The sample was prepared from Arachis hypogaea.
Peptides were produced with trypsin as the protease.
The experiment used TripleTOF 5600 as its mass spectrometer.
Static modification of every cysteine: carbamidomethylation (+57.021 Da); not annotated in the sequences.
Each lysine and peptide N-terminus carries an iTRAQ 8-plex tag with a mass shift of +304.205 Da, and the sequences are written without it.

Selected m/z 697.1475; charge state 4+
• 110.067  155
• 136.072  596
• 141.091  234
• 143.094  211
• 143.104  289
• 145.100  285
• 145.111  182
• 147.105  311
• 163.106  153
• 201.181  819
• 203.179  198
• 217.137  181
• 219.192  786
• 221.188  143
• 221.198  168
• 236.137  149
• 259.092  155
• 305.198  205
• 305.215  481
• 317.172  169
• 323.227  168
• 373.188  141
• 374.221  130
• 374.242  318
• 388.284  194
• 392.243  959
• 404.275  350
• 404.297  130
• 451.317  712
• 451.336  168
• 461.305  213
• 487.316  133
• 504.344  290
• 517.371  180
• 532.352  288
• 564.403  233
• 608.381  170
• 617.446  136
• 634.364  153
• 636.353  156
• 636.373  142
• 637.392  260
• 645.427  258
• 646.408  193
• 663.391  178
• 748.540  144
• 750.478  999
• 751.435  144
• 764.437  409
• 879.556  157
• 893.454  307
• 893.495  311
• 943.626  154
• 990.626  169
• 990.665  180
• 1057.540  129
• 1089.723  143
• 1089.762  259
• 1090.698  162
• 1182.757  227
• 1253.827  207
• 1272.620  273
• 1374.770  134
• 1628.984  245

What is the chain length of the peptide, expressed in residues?
The peptide is 16 residues long.

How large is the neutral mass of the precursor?
2784.561 Da, calculated as (m/z − 1.00728) × 4.

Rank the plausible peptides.
SPFQEYTDFLAKPTTK
Confidence in the match: 99%

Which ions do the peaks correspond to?
305.215 is whole tag | 373.188 is internal-PFQ | 392.243 is b1 | 451.317 is y1 | 461.305 is a2 | 608.381 is a3 | 636.373 is b3 | 750.478 is y4 | 764.437 is b4 | 893.454 is b5 | 1182.757 is y5 | 1253.827 is y6 | 1272.620 is b8 | 1628.984 is y9

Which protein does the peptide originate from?
Small ribosomal subunit protein uS5 (Ahy_A02g005645, A0A445E7V8), residues 248 to 263 (not unique: other genes encoding it, 1).

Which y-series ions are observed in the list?
y1, y4, y5, y6 and y9.

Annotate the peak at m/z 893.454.
The peak at m/z 893.454 comes from b5, that is, the first 5 residues (SPFQE), charge 1+.

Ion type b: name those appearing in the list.
b1, b3, b4, b5 and b8.